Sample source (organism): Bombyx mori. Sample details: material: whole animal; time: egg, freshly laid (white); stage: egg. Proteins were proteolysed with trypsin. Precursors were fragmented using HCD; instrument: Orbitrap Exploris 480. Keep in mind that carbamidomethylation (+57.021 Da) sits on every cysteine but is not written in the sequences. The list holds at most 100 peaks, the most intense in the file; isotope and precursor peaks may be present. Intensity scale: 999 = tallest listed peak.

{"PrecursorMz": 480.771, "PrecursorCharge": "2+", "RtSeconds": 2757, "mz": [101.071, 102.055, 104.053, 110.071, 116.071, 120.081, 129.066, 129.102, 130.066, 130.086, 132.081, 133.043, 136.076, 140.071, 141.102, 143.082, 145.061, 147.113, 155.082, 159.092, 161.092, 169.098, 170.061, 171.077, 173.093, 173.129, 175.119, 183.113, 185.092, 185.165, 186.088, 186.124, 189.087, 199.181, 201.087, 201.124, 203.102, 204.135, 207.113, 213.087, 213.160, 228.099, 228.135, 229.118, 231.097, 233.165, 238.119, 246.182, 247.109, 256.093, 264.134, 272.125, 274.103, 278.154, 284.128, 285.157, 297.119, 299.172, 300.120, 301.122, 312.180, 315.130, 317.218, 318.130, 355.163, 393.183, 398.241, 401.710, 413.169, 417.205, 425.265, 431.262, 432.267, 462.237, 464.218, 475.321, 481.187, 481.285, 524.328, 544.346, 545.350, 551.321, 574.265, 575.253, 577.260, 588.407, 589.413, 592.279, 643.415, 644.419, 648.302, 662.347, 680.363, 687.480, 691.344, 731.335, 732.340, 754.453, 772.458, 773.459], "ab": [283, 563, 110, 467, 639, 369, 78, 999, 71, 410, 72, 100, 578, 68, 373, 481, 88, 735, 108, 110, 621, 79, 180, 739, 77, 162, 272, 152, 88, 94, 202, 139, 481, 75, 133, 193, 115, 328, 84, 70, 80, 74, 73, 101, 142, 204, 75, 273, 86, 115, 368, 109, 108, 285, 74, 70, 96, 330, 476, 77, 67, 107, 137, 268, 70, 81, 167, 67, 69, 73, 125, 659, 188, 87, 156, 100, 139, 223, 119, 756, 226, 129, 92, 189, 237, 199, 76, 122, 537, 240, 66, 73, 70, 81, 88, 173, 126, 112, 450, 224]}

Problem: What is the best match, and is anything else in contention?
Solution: STEVLGQVK - high

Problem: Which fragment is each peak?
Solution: imm Q 101.071; imm E 102.055; y_1-H2O+ 129.102; y_1-NH3+ 130.086; y_1+ 147.113; a_2+ 161.092; b_2-H2O+ 171.077; b_2+ 189.087; y_2+ 246.182; internal GQV 285.157; internal LGQ 299.172; b_3-H2O+ 300.120; b_3-H2O+ isotope 301.122; b_3+ 318.130; internal VLGQ 398.241; y_4+ 431.262; y_4+ isotope 432.267; y_5+ 544.346; y_5+ isotope 545.350; y_6+ 643.415; y_6+ isotope 644.419; y_7-H2O+ 754.453; y_7+ 772.458; y_7+ isotope 773.459